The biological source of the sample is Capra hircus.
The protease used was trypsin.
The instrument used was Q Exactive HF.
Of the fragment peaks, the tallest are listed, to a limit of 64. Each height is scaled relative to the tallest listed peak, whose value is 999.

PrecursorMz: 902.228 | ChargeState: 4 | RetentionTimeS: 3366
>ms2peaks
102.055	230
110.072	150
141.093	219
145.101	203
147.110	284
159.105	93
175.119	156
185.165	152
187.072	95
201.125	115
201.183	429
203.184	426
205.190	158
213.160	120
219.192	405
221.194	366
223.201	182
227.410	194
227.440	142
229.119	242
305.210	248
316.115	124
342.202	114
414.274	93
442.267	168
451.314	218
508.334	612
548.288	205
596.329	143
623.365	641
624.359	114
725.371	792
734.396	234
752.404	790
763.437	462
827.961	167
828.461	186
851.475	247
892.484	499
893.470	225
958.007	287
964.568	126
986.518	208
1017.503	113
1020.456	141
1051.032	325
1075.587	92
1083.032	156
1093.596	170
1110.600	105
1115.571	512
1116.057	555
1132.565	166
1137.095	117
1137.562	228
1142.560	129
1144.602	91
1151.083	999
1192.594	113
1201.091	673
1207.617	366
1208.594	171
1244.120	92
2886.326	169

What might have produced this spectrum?
[iTRAQ8plex]-SGFEPASLK[iTRAQ8plex]EEMGEEAIVELVEN[Deamidated]GK[iTRAQ8plex]
Match probability: 0.99

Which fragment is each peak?
immonium E = 102.055, internal IV-CO = 185.165, internal GE = 187.072, internal IV = 213.160, internal VE = 229.119, cleaved tag = 305.210, internal GEE = 316.115, internal IVE = 342.202, y1 = 451.314, y2 = 508.334, b3 = 596.329, y3 = 623.365, b4 = 725.371, y4-H2O = 734.396, y4 = 752.404, b9(2+) = 763.437, b10(2+) = 827.961, b10(2+)+i = 828.461, y5 = 851.475, b11(2+) = 892.484, b6 = 893.470, b12(2+) = 958.007, y6 = 964.568, b13(2+) = 986.518, b14(2+) = 1051.032, b8-H2O = 1075.587, b8 = 1093.596, b15(2+) = 1115.571, b16-NH3(2+) = 1142.560, b16(2+) = 1151.083, b17(2+) = 1207.617

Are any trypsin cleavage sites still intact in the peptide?
Missed after K9; count 1.